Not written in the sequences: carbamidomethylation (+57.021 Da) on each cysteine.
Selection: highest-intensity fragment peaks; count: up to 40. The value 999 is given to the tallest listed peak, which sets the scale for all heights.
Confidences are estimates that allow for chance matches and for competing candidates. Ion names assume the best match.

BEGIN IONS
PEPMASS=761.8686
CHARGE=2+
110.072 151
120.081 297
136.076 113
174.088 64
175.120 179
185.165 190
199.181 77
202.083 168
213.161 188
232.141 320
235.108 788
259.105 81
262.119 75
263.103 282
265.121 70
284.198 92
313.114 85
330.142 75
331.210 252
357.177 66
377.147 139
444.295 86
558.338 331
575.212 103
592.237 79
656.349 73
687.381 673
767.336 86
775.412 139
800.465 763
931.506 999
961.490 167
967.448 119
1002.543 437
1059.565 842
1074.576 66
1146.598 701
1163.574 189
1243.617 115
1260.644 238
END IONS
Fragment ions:
y8	931.506
y10	1059.565
a2	235.108
y7	800.465
y11	1146.598
y6	687.381
y9	1002.543
y5	558.338
y2	232.141
immonium F	120.081
b2	263.103
y3	331.210
y12	1260.644
internal IV-28	185.165
internal IV	213.161
y1	175.120
internal NS	202.083
b3	377.147
y12-17	1243.617
b6-17	575.212
y4	444.295
internal NSG	259.105
b6	592.237
internal NSGA	330.142
internal FN	262.119
internal IEN	357.177
internal NS-28	174.088
Peptide call: DFNSGAMIENIVGR
Certainty: 99%
Alternative assignments: nothing close
Chemical formula: C64H103N19O22S
Calculated mass: 1521.7246 Da
Share of listed intensity explained: 86%
Bond coverage: 12 of 13
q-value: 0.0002
Source protein: AAA ATPase forming ring-shaped complexes (arc, A0ABY3ZAC1)
Protein's organism: Streptomyces rimosus

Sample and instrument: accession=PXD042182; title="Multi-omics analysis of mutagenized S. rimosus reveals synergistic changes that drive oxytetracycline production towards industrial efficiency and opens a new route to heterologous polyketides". Sample species: Streptomyces rimosus subsp. rimosus. Experimental condition: material: cells. Digest: trypsin. Instrument used: Q Exactive HF. The peak lists were processed by MaxQuant, which moves fragments of known charge to their 1+ m/z.